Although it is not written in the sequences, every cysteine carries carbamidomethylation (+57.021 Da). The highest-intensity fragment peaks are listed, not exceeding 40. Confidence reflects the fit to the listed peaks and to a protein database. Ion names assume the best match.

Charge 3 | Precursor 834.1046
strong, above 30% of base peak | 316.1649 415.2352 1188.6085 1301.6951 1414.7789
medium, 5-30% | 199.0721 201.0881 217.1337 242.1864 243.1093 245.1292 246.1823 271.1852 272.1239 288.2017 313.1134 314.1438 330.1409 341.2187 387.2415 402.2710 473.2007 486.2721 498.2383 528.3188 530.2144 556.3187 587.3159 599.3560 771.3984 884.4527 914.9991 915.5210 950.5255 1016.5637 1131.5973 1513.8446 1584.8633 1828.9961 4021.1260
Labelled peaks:
201.0881 int(AE)
217.1337 int(PF-CO)
243.1093 int(NQ)
245.1292 int(PF)
246.1823 y2+
272.1239 b3+
314.1438 int(NQA)
316.1649 int(APF)
330.1409 int(SNQ)
402.2710 y4+
415.2352 int(PFAV)
473.2007 b5+
528.3188 int(PFAVI)
914.9991 y17++
950.5255 y18++
1016.5637 y9+
1131.5973 y10+
1188.6085 y11+
1301.6951 y12+
1414.7789 y13+
1513.8446 y14+
1828.9961 y17+
Candidate peptides:
1. AAESNQAPFAVILGDDEIEKGVVK (very strong)
PTMs: none | Molecular formula: C110H178N28O38 | Cleavages seen: 12 of 23 | Source protein: Histidine--tRNA ligase, mitochondrial (BJF96_g4723, A0A2J8F0I2) | Precursor neutral mass: 2499.292 Da | Order not fixed by the main ion series: A1-E3, S4-N5, P8-A10, D16-K20, G21-V22, V23-K24

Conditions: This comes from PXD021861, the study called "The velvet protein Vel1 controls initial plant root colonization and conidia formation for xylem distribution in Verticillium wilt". Species: Verticillium dahliae JR2. Sample details: strain: JR2; material: mycelium; medium: potato dextrose medium; time: 72 h growth; extract: GFP-Trap affinity pull-down. Proteins were cut into peptides with trypsin. MS/MS acquired on Q Exactive HF. Where isotope peaks gave a fragment's charge, it was converted to its singly charged m/z.